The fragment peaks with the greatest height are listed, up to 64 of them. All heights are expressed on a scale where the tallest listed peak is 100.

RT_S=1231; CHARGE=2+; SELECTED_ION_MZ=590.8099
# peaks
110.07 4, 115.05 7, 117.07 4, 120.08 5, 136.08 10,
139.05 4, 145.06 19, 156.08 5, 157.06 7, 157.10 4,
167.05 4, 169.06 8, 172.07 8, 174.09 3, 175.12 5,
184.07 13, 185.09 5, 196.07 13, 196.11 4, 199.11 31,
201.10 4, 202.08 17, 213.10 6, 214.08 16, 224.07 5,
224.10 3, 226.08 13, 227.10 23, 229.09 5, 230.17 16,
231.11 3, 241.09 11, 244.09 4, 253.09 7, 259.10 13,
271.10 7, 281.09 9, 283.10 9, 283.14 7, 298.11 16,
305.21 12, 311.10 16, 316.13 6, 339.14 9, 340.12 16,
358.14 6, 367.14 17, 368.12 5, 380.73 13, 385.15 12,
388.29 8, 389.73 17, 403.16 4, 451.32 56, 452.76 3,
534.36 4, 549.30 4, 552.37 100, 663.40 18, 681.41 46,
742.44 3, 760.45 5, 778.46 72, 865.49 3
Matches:
- SGGGGSPETK(tmtpro) - 0.99
Molecular formula: C42[13C]7H82N12[15N]2O19
Intensity explained: 64%
Backbone bonds with an ion: 8 of 9
Protein: Xylosyltransferase 1 (Xylt1, Q811B1)
Protein positions: 235-244
Observed mass: 1179.605 Da
Stretches of unproven order: S1-G2
Interpreted peaks: 552.37 = y(2) | 778.46 = y(4) | 451.32 = y(1) | 681.41 = y(3) | 199.11 = internal-PE-CO | 227.10 = internal-PE | 145.06 = b(2) | 663.40 = y(3)-H2O | 202.08 = b(3) | 298.11 = b(5)-H2O | 184.07 = b(3)-H2O | 259.10 = b(4) | 385.15 = b(6)-H2O | 305.21 = whole tag | 241.09 = b(4)-H2O | 172.07 = internal-GGG | 115.05 = internal-GG | 316.13 = b(5) | 229.09 = internal-GGGG | 185.09 = internal-SP | 760.45 = y(4)-H2O | 157.10 = internal-SP-CO | 534.36 = y(2)-H2O | 117.07 = a(2) | 403.16 = b(6) | 865.49 = y(5) | 231.11 = a(4) | 174.09 = a(3) | 452.76 = y(6)-H2O++

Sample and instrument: Species sampled: Mus musculus. Sample details: material: chondrocytes; extract: total protein (unenriched); fraction: 08. Digestion protease: trypsin. Data were collected on Orbitrap Fusion Lumos.